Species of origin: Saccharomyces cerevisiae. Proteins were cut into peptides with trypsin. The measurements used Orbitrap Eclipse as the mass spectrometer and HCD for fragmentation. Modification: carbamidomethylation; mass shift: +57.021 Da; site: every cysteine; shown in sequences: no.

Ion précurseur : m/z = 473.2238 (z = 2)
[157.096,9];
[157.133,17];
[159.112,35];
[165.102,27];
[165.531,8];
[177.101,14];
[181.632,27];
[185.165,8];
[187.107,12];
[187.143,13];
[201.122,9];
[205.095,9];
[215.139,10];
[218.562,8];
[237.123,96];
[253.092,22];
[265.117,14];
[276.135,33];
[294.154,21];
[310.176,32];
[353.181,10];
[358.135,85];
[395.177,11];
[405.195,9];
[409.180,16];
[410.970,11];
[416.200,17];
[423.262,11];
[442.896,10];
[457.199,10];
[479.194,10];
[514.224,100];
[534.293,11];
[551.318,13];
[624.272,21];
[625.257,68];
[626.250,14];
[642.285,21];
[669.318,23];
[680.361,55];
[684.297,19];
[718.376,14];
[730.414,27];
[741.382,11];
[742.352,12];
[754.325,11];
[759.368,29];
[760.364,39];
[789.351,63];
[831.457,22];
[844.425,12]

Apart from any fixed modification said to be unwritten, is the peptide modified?
No, none to report.

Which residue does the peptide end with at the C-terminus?
Serine, S.

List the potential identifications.
GVFQGVHDS, confident

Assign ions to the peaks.
358.135: y3, 457.199: y4, 514.224: y5, 642.285: y6, 789.351: y7, 395.177: y7²⁺, 157.096: b2, 624.272: y6-H2O, 625.257: y6-NH3, 294.154: int. GVH, 409.180: int. GVHD

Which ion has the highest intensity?
The identity of the m/z 514.224 peak is y5: the last 5 residues (GVHDS), charge 1+.

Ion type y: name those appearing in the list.
y3, y4, y5, y6 and y7.

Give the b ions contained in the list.
b2.

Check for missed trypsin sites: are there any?
Missed sites: 0.